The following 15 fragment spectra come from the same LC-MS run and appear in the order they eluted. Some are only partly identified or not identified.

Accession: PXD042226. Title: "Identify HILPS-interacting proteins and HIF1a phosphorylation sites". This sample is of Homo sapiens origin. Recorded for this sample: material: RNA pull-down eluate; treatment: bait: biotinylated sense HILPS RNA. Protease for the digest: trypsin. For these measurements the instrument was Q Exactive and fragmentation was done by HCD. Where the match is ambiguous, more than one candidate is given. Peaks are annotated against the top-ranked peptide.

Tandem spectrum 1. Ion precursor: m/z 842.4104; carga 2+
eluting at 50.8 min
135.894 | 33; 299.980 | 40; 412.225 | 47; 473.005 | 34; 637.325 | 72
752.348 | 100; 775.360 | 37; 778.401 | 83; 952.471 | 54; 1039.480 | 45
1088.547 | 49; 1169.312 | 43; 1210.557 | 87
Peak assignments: 637.325 -> y6, 752.348 -> y7, 952.471 -> y9, 1039.480 -> y10, 1210.557 -> y12
Peptide call: GLTTTGNSSLN[Deamidated]STSNTK
Probability: 0.85
Protein: Zinc finger RNA-binding protein (ZFR, Q96KR1)

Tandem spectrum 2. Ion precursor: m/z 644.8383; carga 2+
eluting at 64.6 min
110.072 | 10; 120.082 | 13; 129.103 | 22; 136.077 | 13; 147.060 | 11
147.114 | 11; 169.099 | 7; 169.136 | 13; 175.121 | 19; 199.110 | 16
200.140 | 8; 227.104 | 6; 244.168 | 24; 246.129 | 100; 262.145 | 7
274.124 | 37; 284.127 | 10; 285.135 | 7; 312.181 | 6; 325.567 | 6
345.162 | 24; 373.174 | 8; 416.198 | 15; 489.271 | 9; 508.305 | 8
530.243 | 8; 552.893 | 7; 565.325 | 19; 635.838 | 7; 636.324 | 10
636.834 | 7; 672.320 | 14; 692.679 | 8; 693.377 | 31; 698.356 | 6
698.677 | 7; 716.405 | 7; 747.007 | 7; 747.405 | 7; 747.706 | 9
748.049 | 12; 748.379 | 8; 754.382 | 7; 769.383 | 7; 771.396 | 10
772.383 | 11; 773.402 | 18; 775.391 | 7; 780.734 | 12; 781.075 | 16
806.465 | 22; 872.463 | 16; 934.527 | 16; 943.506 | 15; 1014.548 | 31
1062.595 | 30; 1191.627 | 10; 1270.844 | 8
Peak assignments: 110.072 -> immonium H, 175.121 -> y1, 199.110 -> a2, 227.104 -> b2, 284.127 -> b3, 312.181 -> y2, 508.305 -> y4, 565.325 -> y5, 635.838 -> prec-18(2+), 636.324 -> prec-17(2+), 693.377 -> y6, 806.465 -> y7, 934.527 -> y8, 1062.595 -> y10, 1191.627 -> y11
Peptide call: PEGAQLQGPVHR
Probability: 0.90
Protein: Y-box-binding protein 3 (YBX3, P16989)
Specificity: one end was not made by the enzyme

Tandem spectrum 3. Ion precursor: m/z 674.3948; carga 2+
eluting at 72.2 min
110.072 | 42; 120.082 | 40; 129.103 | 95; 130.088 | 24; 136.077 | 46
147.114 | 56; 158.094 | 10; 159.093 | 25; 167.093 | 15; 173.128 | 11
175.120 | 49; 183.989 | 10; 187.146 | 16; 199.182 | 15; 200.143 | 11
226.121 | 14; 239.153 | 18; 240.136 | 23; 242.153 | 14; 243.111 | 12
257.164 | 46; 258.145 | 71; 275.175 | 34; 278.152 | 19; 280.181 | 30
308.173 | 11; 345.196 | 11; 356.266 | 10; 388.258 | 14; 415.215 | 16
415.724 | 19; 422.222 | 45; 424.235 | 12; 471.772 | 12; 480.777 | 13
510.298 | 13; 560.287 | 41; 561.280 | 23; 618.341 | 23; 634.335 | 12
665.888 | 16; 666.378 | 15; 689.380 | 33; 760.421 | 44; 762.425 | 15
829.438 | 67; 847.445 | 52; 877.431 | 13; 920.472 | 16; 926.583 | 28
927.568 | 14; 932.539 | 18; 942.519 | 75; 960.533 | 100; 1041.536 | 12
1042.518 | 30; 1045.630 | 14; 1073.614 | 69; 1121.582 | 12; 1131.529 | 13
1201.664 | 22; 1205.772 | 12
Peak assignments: 110.072 -> immonium H, 129.103 -> y1-18, 130.088 -> y1-17, 147.114 -> y1, 167.093 -> a1, 242.153 -> internal-IQ, 257.164 -> y2-18, 258.145 -> y2-17, 275.175 -> y2, 280.181 -> a2, 308.173 -> b2, 345.196 -> b6(2+), 388.258 -> y3, 415.215 -> b8-18(2+), 422.222 -> b3, 424.235 -> b8(2+), 471.772 -> b9-18(2+), 480.777 -> b9(2+), 618.341 -> b5, 665.888 -> prec-17(2+), 689.380 -> b6, 760.421 -> b7, 829.438 -> b8-18, 847.445 -> b8, 926.583 -> y9, 932.539 -> a9, 942.519 -> b9-18, 960.533 -> b9, 1045.630 -> a10, 1073.614 -> b10, 1201.664 -> b11
Peptide call: H[Carbamidomethyl]INPVAASLIQK
Probability: 0.55
Other candidates: [Carbamidomethyl]-HINPVAASLIQK [0.15]
Positional isomers that this scan does not fully resolve.

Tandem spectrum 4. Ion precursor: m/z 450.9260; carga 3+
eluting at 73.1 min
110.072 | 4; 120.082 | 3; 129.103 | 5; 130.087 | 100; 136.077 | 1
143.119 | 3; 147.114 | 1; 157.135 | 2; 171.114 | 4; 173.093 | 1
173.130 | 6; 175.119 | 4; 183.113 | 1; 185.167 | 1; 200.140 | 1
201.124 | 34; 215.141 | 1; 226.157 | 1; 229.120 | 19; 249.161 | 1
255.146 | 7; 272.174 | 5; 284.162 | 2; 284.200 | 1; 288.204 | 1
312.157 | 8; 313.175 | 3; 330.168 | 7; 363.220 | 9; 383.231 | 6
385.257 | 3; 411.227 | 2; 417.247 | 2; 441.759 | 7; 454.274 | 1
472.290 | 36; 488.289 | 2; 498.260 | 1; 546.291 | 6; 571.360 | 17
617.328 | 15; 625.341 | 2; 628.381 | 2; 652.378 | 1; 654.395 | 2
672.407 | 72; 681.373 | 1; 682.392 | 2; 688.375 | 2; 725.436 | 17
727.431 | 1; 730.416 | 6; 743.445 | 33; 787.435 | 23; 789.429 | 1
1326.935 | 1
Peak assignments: 143.119 -> a2, 171.114 -> b2, 175.119 -> y1, 284.200 -> b3, 363.220 -> y6(2+), 385.257 -> y3-17, 625.341 -> b6, 628.381 -> y5, 725.436 -> y6, 787.435 -> b8-64
Peptide call: LGLM[Oxidation]PPPEPKVR picked at isotope +1
Probability: 0.45

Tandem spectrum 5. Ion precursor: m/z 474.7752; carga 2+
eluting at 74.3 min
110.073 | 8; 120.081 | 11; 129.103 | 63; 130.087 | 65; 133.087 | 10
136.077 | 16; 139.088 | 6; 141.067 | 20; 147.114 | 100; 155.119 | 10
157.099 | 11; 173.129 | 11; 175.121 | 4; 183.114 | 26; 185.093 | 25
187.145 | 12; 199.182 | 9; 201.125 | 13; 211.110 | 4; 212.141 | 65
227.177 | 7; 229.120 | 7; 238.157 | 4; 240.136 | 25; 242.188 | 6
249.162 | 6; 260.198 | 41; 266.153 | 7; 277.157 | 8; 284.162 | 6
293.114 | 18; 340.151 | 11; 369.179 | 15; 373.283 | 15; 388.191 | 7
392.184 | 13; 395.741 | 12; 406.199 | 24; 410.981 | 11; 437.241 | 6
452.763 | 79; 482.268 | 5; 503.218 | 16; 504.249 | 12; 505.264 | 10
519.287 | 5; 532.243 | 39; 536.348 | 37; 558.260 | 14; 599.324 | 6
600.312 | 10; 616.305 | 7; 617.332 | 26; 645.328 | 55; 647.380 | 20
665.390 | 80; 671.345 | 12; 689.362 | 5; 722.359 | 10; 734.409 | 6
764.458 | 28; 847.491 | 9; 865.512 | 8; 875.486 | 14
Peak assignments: 129.103 -> y1-18, 130.087 -> y1-17, 136.077 -> immonium Y, 147.114 -> y1, 157.099 -> a2, 185.093 -> b2, 242.188 -> y2-18, 260.198 -> y2, 266.153 -> b3-18, 284.162 -> b3, 373.283 -> y3, 388.191 -> internal-EYL-18, 392.184 -> internal-VEY, 406.199 -> internal-EYL, 519.287 -> internal-EYLI, 536.348 -> y4, 558.260 -> b5-18, 647.380 -> y5-18, 665.390 -> y5, 671.345 -> b6-18, 764.458 -> y6, 847.491 -> y7-18, 865.512 -> y7
Peptide call: T[Dehydrated]TVEYLIK
Probability: 0.60
Other candidates: TT[Dehydrated]VEYLIK [0.30]
Positional isomers that this scan does not fully resolve.
Protein: Acetyl-CoA carboxylase 1 (ACACA, Q13085)

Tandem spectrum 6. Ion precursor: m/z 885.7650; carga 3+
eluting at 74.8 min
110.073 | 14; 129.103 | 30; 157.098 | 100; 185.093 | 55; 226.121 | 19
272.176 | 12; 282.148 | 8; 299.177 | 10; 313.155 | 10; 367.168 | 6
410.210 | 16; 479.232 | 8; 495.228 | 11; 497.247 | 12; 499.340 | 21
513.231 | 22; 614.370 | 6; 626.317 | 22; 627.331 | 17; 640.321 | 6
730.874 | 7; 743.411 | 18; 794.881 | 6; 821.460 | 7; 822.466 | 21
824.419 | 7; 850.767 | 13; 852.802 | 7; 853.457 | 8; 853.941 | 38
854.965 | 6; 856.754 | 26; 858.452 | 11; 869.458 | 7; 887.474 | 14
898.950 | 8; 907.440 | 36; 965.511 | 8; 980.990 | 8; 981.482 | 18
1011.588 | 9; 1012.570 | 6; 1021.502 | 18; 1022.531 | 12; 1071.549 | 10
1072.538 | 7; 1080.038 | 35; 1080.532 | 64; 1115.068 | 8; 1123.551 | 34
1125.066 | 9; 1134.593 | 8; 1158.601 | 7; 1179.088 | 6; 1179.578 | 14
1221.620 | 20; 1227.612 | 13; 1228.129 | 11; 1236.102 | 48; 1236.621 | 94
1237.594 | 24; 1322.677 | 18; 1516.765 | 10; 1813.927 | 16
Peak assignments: 110.073 -> immonium H, 157.098 -> a2, 185.093 -> b2, 226.121 -> internal-PQ, 272.176 -> y2, 282.148 -> b3, 299.177 -> y5-17(2+), 313.155 -> internal-PQS, 410.210 -> b4, 479.232 -> b5-18, 497.247 -> b5, 499.340 -> y4, 614.370 -> y5, 743.411 -> y6, 856.754 -> y23(3+), 858.452 -> y7, 898.950 -> y16-17(2+), 907.440 -> y16(2+), 980.990 -> y17(2+), 1021.502 -> y8, 1080.038 -> y19(2+), 1080.532 -> y19(2+) 13C, 1123.551 -> y20(2+), 1134.593 -> y9, 1179.088 -> y21-17(2+), 1221.620 -> y10, 1227.612 -> y22-17(2+), 1236.102 -> y22(2+), 1322.677 -> y11, 1516.765 -> y13, 1813.927 -> y16
Peptide call: SPPQSPTFPEAGHTSLYDEDKVPR
Probability: 0.99
Protein: Acetyl-CoA carboxylase 1 (ACACA, Q13085)
Specificity: one end was not made by the enzyme

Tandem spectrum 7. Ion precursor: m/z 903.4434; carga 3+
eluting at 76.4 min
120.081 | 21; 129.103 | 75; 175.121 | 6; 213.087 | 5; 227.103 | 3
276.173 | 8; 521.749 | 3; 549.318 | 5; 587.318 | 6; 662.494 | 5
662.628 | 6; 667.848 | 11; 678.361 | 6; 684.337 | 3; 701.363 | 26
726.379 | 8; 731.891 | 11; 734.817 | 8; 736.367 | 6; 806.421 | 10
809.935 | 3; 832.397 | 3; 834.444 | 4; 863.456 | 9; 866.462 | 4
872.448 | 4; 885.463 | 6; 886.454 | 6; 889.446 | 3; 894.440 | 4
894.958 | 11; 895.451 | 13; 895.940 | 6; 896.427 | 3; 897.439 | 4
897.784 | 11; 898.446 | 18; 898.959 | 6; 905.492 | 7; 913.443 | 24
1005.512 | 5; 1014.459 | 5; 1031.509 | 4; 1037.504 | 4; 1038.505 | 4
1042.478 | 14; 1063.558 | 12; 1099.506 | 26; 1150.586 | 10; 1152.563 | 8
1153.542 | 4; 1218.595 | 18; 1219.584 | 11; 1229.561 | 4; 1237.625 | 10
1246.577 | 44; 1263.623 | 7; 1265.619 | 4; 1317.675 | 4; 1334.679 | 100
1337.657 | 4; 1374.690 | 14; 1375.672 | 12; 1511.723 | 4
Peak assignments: 120.081 -> immonium F, 175.121 -> y1, 213.087 -> internal-PD, 276.173 -> internal-FK, 521.749 -> b9(2+), 549.318 -> y4, 587.318 -> b5, 667.848 -> y12(2+), 678.361 -> y5, 684.337 -> b6-17, 701.363 -> b6, 731.891 -> y13(2+), 736.367 -> b13(2+), 806.421 -> y6, 889.446 -> y16-18(2+), 897.784 -> prec-17(3+), 905.492 -> y7, 913.443 -> b8, 1042.478 -> b9, 1063.558 -> y9, 1099.506 -> b10, 1150.586 -> y10, 1229.561 -> b11-17, 1237.625 -> y11, 1246.577 -> b11, 1334.679 -> y12
Peptide call: RITSENPDEGFKPSSGTVQELNFR
Probability: 0.90
Specificity: one end was not made by the enzyme

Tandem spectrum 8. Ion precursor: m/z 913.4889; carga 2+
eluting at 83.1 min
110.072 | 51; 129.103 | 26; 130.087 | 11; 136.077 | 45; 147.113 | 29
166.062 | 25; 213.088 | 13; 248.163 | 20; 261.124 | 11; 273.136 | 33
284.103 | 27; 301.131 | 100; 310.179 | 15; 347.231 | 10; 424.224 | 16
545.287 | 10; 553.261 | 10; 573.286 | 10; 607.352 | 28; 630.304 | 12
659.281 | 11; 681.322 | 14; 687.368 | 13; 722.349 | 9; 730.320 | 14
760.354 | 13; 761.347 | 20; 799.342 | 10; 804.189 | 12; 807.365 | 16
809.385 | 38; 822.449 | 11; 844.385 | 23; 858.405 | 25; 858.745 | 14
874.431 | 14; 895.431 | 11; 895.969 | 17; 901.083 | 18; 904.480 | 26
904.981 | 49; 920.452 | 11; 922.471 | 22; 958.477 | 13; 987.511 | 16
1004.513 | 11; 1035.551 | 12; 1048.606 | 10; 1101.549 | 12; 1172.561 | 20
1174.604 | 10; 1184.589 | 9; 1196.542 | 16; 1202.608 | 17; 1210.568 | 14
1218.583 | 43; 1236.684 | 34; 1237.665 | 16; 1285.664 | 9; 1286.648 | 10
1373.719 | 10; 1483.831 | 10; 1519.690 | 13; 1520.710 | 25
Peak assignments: 110.072 -> immonium H, 129.103 -> y1-18, 130.087 -> y1-17, 136.077 -> immonium Y, 147.113 -> y1, 248.163 -> y2, 347.231 -> y3, 573.286 -> b5-17, 607.352 -> y5, 630.304 -> b6-17, 687.368 -> y12(2+), 760.354 -> b7-18, 761.347 -> b7-17, 822.449 -> y7, 874.431 -> b8-17, 904.480 -> prec-18(2+), 904.981 -> prec-17(2+), 987.511 -> b9-17, 1048.606 -> y9, 1101.549 -> b10-17, 1202.608 -> b11-17, 1236.684 -> y11, 1373.719 -> y12
Peptide call: [Carbamidomethyl]-QGPLHGMLINTPYVTK
Probability: 0.25

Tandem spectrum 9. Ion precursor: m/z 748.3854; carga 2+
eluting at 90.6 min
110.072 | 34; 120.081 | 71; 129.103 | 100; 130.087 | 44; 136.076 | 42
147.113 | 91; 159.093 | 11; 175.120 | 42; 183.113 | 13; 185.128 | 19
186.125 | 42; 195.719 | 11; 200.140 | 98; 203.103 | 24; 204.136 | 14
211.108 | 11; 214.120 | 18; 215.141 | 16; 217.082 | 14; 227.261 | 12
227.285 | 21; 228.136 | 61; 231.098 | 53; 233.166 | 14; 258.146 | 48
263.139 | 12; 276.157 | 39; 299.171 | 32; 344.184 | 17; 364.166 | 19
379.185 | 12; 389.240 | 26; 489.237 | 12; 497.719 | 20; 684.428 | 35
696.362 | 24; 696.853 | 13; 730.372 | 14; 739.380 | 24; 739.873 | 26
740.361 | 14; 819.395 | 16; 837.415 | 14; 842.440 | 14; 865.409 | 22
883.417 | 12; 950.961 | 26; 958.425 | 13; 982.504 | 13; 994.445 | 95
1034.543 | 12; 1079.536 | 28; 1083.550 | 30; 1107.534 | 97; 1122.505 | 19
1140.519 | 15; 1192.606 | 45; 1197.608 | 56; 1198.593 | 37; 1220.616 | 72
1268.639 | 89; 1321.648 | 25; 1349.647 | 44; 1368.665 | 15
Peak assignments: 129.103 -> y1-18, 130.087 -> y1-17, 147.113 -> y1, 185.128 -> internal-LA, 200.140 -> a2, 211.108 -> b2-17, 228.136 -> b2, 258.146 -> y2-18, 276.157 -> y2, 299.171 -> b3, 389.240 -> y3, 696.362 -> b7-18, 739.380 -> prec-18(2+), 739.873 -> prec-17(2+), 837.415 -> a8, 865.409 -> b8, 982.504 -> y8, 994.445 -> b9, 1079.536 -> a10, 1083.550 -> y9, 1107.534 -> b10, 1197.608 -> y10, 1220.616 -> b11, 1268.639 -> y11, 1349.647 -> b12
Peptide call: NLANTVTEEILEK with a sodium ion in place of a proton (+21.982 Da) (unlocalised)
Probability: 0.90
Protein: Heterogeneous nuclear ribonucleoprotein Q (SYNCRIP, O60506)

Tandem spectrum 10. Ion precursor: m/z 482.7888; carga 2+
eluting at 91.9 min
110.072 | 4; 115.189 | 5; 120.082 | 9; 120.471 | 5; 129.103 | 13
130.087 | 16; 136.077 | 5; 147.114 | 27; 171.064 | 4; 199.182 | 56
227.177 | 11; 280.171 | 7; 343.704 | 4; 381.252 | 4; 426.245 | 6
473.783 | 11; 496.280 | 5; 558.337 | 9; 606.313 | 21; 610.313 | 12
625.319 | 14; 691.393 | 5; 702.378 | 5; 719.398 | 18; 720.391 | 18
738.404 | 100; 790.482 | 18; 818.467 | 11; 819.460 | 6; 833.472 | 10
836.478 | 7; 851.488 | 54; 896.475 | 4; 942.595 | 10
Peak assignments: 129.103 -> y1-18, 130.087 -> y1-17, 147.114 -> y1, 199.182 -> a2, 227.177 -> b2, 426.245 -> y7(2+), 473.783 -> prec-18(2+), 496.280 -> y4, 606.313 -> b5, 625.319 -> y5, 719.398 -> b6, 720.391 -> y6-18, 738.404 -> y6, 818.467 -> b7, 833.472 -> y7-18, 851.488 -> y7
Peptide call: LLLEDLVK + a sodium ion in place of a proton (+21.982 Da) (site open)
Probability: 0.90
Protein: Acetyl-CoA carboxylase 1 (ACACA, Q13085)

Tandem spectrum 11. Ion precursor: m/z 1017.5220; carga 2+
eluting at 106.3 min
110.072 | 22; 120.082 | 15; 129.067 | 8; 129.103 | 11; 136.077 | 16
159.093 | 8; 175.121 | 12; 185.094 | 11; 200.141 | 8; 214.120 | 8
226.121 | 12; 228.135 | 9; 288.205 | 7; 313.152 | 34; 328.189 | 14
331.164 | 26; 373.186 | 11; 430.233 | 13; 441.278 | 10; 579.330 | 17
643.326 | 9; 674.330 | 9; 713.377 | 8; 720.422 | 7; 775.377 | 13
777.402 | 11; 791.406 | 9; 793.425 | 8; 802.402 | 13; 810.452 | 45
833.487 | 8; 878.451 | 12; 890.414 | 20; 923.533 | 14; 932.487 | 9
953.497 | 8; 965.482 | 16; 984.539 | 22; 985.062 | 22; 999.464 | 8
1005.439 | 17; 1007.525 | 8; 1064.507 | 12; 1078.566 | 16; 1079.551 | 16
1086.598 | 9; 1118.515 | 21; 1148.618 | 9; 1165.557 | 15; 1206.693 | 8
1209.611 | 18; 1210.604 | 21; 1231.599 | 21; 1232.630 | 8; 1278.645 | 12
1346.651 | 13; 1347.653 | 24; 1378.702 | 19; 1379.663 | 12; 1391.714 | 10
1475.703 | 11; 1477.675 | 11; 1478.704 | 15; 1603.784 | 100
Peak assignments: 110.072 -> immonium H, 136.077 -> immonium Y, 175.121 -> y1, 288.205 -> y2, 328.189 -> b3, 441.278 -> b4, 579.330 -> y4, 791.406 -> y6, 878.451 -> y7, 953.497 -> b8, 965.482 -> y8, 1007.525 -> prec-17(2+), 1078.566 -> y9, 1209.611 -> y10, 1210.604 -> y10 13C, 1346.651 -> y11, 1347.653 -> y11 13C, 1477.675 -> y12
Peptide call: VLDLLMHMLSSPDYQIR picked at isotope +3
Probability: 0.90
Protein: Cullin-7 (CUL7, Q14999)

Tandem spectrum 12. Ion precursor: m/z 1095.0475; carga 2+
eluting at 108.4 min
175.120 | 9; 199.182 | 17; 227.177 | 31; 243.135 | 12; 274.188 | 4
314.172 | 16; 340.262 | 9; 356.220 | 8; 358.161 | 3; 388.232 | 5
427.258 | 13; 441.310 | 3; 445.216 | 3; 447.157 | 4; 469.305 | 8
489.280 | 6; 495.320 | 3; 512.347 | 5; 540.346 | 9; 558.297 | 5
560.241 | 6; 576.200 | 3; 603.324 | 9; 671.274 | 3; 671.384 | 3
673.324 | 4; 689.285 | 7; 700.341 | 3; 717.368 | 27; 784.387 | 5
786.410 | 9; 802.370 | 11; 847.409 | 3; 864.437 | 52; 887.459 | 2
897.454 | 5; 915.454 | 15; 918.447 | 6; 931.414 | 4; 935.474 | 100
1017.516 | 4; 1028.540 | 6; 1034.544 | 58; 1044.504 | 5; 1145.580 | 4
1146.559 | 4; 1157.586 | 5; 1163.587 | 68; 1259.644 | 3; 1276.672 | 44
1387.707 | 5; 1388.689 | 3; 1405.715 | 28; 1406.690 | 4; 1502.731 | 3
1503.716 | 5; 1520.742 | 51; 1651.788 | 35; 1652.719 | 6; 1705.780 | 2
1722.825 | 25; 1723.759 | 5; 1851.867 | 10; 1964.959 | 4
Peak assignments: 175.120 -> y1, 199.182 -> a2, 227.177 -> b2, 243.135 -> internal-LE, 274.188 -> y2, 314.172 -> internal-LEA, 340.262 -> b3, 356.220 -> internal-LLE, 388.232 -> y3, 427.258 -> internal-LLEA, 441.310 -> a4, 469.305 -> b4, 489.280 -> y4, 512.347 -> a5, 540.346 -> b5, 603.324 -> y5, 700.341 -> y6-17, 717.368 -> y6, 847.409 -> y7-17, 864.437 -> y7, 918.447 -> y8-17, 935.474 -> y8, 1017.516 -> y9-17, 1034.544 -> y9, 1145.580 -> y10-18, 1146.559 -> y10-17, 1163.587 -> y10, 1259.644 -> y11-17, 1276.672 -> y11, 1387.707 -> y12-18, 1388.689 -> y12-17, 1405.715 -> y12, 1502.731 -> y13
Peptide call: LLLEAM[Oxidation]D[Dehydrated]ELEVAFNNTNVR
Probability: 0.65
Other candidates: LLLE[Dehydrated]AM[Oxidation]DELEVAFNNTNVR [0.05]
Positional isomers that this scan does not fully resolve.

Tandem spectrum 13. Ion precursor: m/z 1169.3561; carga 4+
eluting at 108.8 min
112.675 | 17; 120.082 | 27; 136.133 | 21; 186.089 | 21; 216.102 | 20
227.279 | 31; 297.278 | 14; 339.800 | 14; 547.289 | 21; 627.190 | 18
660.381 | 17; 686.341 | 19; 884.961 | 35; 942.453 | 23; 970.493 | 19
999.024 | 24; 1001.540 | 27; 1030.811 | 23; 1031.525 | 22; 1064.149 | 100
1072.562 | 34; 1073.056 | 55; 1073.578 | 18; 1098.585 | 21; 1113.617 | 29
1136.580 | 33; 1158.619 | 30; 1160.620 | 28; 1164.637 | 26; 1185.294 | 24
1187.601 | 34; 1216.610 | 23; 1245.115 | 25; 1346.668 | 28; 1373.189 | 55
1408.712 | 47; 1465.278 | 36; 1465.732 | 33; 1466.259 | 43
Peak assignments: 120.082 -> immonium F, 216.102 -> b2, 547.289 -> b5, 660.381 -> b6, 884.961 -> y14(2+), 999.024 -> y16(2+), 1001.540 -> b9, 1072.562 -> y17(2+), 1073.056 -> y17(2+) 13C, 1136.580 -> y18(2+), 1187.601 -> y30(3+), 1373.189 -> y23(2+), 1408.712 -> y24(2+), 1465.278 -> y25(2+)
Peptide call: TNIAFLQNVLNNQQFLAGTVDTQFIDENPE[Carbamidomethyl]LFQLRPAQNR
Probability: 0.15
Other candidates: TNIAFLQNVLNNQQFLAGTVDTQFIDE[Carbamidomethyl]NPELFQLRPAQNR [0.15]
Positional isomers that this scan does not fully resolve.

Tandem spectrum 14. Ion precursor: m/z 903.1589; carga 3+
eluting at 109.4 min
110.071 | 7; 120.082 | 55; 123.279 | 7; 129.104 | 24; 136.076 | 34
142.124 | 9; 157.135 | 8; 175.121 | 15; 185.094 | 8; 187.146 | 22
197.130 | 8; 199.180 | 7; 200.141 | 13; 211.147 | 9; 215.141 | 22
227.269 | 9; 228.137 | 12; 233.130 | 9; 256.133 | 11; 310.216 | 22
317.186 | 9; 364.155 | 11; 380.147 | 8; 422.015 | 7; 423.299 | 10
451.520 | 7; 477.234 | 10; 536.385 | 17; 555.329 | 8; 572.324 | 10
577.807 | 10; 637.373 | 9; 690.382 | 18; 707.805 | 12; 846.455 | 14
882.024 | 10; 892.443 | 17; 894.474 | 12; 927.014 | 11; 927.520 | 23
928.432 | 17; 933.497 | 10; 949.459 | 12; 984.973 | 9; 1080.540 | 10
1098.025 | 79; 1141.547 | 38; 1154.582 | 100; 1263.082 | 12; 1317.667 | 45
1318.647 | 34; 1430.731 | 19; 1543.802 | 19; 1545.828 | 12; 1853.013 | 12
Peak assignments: 120.082 -> immonium F, 129.104 -> y1-18, 136.076 -> immonium Y, 187.146 -> a2, 197.130 -> b2-18, 215.141 -> b2, 380.147 -> internal-DYT, 423.299 -> internal-LPLV, 477.234 -> b4, 536.385 -> internal-PLVLL, 637.373 -> y5, 894.474 -> y7, 927.014 -> y15(2+), 927.520 -> y15(2+) 13C, 1154.582 -> y9, 1317.667 -> y10, 1430.731 -> y11, 1543.802 -> y12, 1853.013 -> y15
Peptide call: ITFDYTLPLVLLYPYEQAQYKK picked at isotope +1
Probability: 0.90

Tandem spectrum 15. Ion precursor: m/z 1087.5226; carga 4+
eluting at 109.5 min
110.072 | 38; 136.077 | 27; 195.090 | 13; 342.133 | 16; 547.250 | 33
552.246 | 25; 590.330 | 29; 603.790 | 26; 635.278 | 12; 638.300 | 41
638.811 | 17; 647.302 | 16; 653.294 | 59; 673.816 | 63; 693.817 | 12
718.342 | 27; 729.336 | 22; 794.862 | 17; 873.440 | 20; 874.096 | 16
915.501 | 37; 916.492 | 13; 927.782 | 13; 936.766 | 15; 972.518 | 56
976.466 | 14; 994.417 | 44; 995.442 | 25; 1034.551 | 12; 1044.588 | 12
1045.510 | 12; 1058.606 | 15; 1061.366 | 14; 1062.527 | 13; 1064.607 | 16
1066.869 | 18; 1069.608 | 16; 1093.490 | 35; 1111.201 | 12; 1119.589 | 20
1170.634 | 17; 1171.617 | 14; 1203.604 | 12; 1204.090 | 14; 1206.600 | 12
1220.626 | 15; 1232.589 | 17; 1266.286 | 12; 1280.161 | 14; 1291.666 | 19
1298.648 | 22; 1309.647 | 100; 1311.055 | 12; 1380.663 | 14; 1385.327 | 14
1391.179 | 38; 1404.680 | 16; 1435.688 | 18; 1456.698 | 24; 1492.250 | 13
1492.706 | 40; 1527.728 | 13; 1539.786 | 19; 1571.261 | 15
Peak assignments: 110.072 -> immonium H, 136.077 -> immonium Y, 195.090 -> b2, 342.133 -> internal-PED, 547.250 -> b10(2+), 552.246 -> b5, 590.330 -> y5, 603.790 -> b11(2+), 635.278 -> b6-18, 638.300 -> b12-18(2+), 647.302 -> b12(2+), 653.294 -> b6, 673.816 -> b13-18(2+), 718.342 -> b14(2+), 873.440 -> y23(3+), 915.501 -> y8, 927.782 -> y24(3+), 936.766 -> b25(3+), 972.518 -> y9, 994.417 -> b9, 1093.490 -> b10, 1119.589 -> y10, 1203.604 -> y21(2+), 1220.626 -> y11, 1291.666 -> y12, 1309.647 -> y23(2+), 1391.179 -> y24(2+), 1435.688 -> b14, 1456.698 -> y25(2+), 1527.728 -> y27(2+), 1539.786 -> y14, 1571.261 -> y28(2+)
Peptide call: HGEEVTPEDVLSAAMYPDVFAHFKDFTATFGPLDSLNTR with a sodium ion in place of a proton (+21.982 Da); the site is not settled
Probability: 0.90
Protein: Pyruvate carboxylase, mitochondrial (PC, P11498)